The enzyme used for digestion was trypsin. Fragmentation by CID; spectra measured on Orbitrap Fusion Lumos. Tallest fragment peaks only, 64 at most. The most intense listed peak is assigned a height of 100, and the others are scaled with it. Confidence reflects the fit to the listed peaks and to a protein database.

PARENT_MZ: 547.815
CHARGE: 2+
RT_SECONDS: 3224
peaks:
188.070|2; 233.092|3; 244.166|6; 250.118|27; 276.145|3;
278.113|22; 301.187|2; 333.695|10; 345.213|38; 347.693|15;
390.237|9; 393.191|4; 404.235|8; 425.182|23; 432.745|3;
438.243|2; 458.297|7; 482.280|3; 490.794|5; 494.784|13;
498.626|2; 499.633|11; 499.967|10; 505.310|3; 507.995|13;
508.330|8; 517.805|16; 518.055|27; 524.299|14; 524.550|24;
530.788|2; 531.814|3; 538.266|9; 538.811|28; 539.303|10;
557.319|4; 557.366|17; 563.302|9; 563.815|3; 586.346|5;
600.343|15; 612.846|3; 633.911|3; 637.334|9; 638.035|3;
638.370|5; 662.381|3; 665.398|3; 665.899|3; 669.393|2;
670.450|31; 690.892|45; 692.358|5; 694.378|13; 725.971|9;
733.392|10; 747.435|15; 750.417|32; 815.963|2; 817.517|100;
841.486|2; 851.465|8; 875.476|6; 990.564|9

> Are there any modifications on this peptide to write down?
Negative.

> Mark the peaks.
y2	244.17
y3	345.21
y4	458.30
y5	557.37
y6	670.45
y7	817.52
y8++	490.79
b2	278.11
b3	425.18
b4	538.27
b5	637.33
b6	750.42
b7	851.47
y8-NH3++	482.28
b6-NH3	733.39
a2	250.12
p-H2O++	538.81
p-NH3++	539.30

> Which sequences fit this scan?
* NYFIVLTPK, probability 99%